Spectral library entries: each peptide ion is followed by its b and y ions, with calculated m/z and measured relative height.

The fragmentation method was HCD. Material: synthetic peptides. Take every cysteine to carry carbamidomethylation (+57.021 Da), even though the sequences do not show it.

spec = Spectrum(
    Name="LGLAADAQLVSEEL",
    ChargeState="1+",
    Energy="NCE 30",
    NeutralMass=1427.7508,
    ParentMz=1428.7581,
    mz=np.array([284.197, 355.234, 426.271, 541.298, 612.335, 740.394, 853.478, 952.546]),
    intensity=np.array([130, 300, 240, 380, 360, 999, 709, 320]),
    ann=["b3", "b4", "b5", "b6", "b7", "b8", "b9", "b10"]
)

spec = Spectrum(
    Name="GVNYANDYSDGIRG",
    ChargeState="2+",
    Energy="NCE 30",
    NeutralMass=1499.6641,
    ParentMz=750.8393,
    mz=np.array([136.074, 157.097, 232.140, 271.140, 345.224, 402.246, 434.203, 505.241, 517.273, 604.305, 615.773, 619.283, 672.794, 734.310, 767.368, 882.395, 996.438, 1067.475, 1230.539, 1344.582]),
    intensity=np.array([170, 270, 160, 739, 30, 549, 130, 70, 140, 430, 20, 20, 20, 20, 519, 380, 989, 999, 370, 140]),
    ann=["imm(Y)", "b2", "y2", "b3", "y3", "y4", "b4", "b5", "y5", "y6", "y11++", "b6", "y12++", "b7", "y7", "y8", "y9", "y10", "y11", "y12"]
)

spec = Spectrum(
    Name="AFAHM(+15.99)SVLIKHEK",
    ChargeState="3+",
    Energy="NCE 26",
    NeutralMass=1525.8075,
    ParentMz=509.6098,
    mz=np.array([147.113, 219.113, 276.155, 290.150, 327.700, 380.676, 384.242, 413.214, 427.209, 541.309, 550.810, 574.244, 619.340, 654.393, 654.858, 661.276, 690.858, 728.392, 760.345, 767.477, 873.429, 953.578, 986.513]),
    intensity=np.array([90, 300, 50, 30, 70, 30, 110, 200, 50, 170, 80, 30, 400, 230, 999, 60, 120, 110, 130, 260, 100, 30, 50]),
    ann=["y1", "b2", "y2", "b3", "y5++", "b7++", "y6++", "y3", "b4", "y4", "y9++", "b5", "y10++", "y5", "y11++", "b6", "b12++", "y12++", "b7", "y6", "b8", "y8", "b9"]
)

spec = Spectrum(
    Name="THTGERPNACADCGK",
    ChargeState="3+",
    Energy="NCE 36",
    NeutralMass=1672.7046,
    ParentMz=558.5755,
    mz=np.array([147.113, 204.134, 239.114, 340.162, 364.165, 479.192, 482.733, 496.700, 526.226, 550.229, 562.749, 574.750, 639.272, 655.781, 667.782, 682.327, 718.306, 781.297, 786.836, 895.340, 992.392]),
    intensity=np.array([180, 330, 999, 60, 539, 110, 10, 10, 20, 80, 20, 30, 20, 20, 230, 10, 629, 40, 10, 10, 90]),
    ann=["y1", "y2", "b2", "b3", "y3", "y4", "b9++", "y9++", "b5", "y5", "b10++", "y10++", "y11++", "b12++", "y12++", "b6", "y13++", "y7", "y14++", "y8", "y9"]
)

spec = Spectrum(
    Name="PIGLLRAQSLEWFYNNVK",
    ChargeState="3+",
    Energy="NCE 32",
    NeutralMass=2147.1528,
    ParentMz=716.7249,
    mz=np.array([147.113, 211.144, 246.181, 268.166, 360.224, 381.250, 392.703, 425.269, 468.785, 474.267, 525.327, 589.848, 637.330, 682.888, 756.422, 784.399, 827.920, 837.954, 849.531, 884.462, 894.975, 936.562, 941.005, 951.997, 969.515, 1026.057, 1049.647, 1099.521, 1178.689, 1364.769]),
    intensity=np.array([96, 213, 53, 85, 42, 32, 11, 32, 96, 96, 21, 106, 213, 74, 32, 234, 32, 11, 32, 96, 21, 42, 32, 21, 999, 266, 53, 106, 128, 21]),
    ann=["y1", "b2", "y2", "b3", "y3", "b4", "y6++", "b8++", "b9++", "y4", "b10++", "b11++", "y5", "b12++", "b13++", "y6", "y13++", "b14++", "b8", "y14++", "b15++", "b9", "y15++", "b16++", "y16++", "y17++", "b10", "y8", "b11", "b12"]
)

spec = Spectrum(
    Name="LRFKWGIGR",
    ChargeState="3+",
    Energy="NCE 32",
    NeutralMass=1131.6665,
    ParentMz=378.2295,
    mz=np.array([175.119, 232.140, 270.192, 273.182, 345.224, 366.221, 394.732, 402.246, 417.261, 510.299, 545.356, 588.325, 788.457]),
    intensity=np.array([120, 190, 150, 10, 130, 50, 20, 999, 40, 50, 380, 250, 20]),
    ann=["y1", "y2", "b2", "b4++", "y3", "b5++", "b6++", "y4", "b3", "y8++", "b4", "y5", "b6"]
)

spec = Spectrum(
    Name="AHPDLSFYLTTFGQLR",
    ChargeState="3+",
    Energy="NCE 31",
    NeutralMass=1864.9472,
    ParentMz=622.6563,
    mz=np.array([175.119, 209.103, 288.203, 310.679, 361.203, 416.262, 421.183, 466.219, 473.283, 522.761, 534.267, 620.352, 721.399, 768.367, 822.447, 931.431, 935.531, 1044.515, 1098.594, 1145.563]),
    intensity=np.array([120, 589, 40, 30, 30, 60, 30, 80, 719, 10, 90, 949, 709, 579, 999, 749, 240, 160, 40, 10]),
    ann=["y1", "b2", "y2", "y5++", "y6++", "y3", "b4", "b8++", "y4", "b9++", "b5", "y5", "y6", "b7", "y7", "b8", "y8", "b9", "y9", "b10"]
)